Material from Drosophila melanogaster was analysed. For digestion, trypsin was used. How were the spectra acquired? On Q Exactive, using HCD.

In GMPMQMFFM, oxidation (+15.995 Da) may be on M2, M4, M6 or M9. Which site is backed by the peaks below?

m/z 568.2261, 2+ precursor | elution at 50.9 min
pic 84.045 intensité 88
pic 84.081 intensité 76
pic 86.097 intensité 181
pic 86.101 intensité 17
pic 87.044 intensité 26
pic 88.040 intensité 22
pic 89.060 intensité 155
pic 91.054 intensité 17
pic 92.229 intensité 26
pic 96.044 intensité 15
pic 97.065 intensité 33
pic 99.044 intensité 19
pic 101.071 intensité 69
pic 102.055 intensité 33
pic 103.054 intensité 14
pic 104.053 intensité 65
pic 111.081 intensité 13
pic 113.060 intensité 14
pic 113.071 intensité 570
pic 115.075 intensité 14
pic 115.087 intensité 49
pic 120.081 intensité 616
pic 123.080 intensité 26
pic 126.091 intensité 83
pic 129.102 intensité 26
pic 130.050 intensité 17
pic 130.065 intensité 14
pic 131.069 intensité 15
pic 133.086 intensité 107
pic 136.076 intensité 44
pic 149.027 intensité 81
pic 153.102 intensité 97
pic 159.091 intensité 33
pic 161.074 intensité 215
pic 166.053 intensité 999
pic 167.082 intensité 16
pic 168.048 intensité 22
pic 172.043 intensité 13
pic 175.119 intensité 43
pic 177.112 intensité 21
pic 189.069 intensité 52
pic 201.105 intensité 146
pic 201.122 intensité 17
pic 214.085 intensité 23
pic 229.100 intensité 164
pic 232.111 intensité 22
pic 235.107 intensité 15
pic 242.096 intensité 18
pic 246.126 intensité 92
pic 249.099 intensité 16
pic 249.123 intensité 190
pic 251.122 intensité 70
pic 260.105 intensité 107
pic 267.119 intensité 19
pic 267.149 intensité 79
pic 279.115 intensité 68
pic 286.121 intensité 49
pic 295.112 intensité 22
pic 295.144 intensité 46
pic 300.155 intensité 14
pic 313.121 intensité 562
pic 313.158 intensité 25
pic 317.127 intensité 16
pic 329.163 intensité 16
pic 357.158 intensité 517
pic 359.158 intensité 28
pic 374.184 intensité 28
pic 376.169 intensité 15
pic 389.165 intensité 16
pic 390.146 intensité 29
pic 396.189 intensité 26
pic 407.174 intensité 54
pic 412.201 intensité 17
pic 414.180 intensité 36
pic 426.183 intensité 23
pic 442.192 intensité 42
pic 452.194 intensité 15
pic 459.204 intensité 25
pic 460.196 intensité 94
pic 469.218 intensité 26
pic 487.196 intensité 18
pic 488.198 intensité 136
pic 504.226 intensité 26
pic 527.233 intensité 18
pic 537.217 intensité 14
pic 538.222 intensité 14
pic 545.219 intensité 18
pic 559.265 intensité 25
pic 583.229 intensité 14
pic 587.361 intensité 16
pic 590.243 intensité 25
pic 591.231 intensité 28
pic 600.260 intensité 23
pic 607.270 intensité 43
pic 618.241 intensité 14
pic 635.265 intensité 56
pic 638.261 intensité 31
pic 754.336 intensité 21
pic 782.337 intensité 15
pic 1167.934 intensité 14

The site that agrees with y1 at 166.053 and y2 at 313.121 is M9 and not M6. A fit to y1 at 166.053, y2 at 313.121 and y4 at 591.231 is obtained with M9 and not with M4. A modification at M9 accounts for y1 at 166.053, b2 at 189.069 and y2 at 313.121, whereas one at M2 does not. The modified site is M9, giving GMPMQMFFM(+15.99).

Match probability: 99%
Peak assignments: 84.045: imm. Q-NH3, 101.071: imm. Q, 102.055: y1-CH4SO, 104.053: imm. M, 120.081: imm. F, 161.074: a2, 166.053: y1, 189.069: b2, 249.123: y2-CH4SO, 286.121: b3, 295.112: y2-H2O, 313.121: y2, 357.158: internal-PMQ, 396.189: y3-CH4SO, 407.174: internal-QMF, 426.183: internal-MFF, 488.198: internal-MPMQ, 527.233: y4-CH4SO, 545.219: b5, 591.231: y4, 635.265: internal-PMQMF, 782.337: internal-PMQMFF